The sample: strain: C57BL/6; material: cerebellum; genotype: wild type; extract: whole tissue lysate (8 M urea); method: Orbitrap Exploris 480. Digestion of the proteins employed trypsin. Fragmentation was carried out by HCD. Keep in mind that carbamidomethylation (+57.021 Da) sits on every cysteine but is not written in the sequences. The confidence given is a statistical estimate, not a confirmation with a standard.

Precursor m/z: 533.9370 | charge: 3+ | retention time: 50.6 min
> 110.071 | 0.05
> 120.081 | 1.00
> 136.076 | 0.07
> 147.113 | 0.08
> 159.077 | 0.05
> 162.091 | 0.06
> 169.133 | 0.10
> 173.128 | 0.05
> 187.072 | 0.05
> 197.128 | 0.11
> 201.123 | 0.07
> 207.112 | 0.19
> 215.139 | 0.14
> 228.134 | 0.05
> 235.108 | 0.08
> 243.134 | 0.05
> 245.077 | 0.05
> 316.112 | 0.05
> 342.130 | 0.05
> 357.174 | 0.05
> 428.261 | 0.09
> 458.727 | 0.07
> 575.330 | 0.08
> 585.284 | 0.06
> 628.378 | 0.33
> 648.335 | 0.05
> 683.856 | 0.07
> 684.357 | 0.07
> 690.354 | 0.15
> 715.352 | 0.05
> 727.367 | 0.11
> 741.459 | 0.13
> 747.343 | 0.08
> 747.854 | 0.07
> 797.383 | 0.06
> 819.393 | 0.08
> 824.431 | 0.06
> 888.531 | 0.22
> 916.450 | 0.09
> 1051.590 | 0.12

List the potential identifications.
  VQEVEVPEDFGPVR - very strong

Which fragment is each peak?
ion	m/z
immonium F	120.08
y(6)	690.35
int VP	197.13
int VP-CO	169.13
y(8)	916.45
y(4)	428.26
y(7)	819.39
y(5)	575.33
y(8)++	458.73
b(6)	684.36
b(5)	585.28
int ED	245.08
int PED	342.13
b(3)	357.17
b(2)	228.13

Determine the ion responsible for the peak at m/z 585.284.
The ion b(5) gives the peak at m/z 585.284; it corresponds to the first 5 residues (VQEVE), charge 1+.

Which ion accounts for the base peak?
At m/z 120.081: immonium F, corresponding to the immonium ion of phenylalanine.